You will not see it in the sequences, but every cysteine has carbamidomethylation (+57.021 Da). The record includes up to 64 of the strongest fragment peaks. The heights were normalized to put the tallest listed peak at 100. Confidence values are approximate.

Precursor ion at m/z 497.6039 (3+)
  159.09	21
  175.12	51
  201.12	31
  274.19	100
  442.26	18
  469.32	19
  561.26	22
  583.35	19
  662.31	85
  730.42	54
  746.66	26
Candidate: KGVAINFVTGDDVR
Confidence: almost certain
Other candidates: n/a
Modifications: none
Molecular formula: C65H107N19O21
Monoisotopic mass: 1489.7889 Da
Mass error: +0.7 ppm
Explained intensity: 85%
Cleavages seen: 7 of 13
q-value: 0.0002
Measured neutral mass: 1489.790 Da
Order taken from the database: K1-I5, G10-D12
What each peak is:
mz,ion
175.12,y1
201.12,internal VT
274.19,y2
469.32,b5
561.26,y5
583.35,b6
662.31,y6
730.42,b7

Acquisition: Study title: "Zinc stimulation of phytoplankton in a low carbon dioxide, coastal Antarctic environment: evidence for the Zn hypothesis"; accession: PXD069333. For digestion, trypsin was used. Instrument | Orbitrap Fusion.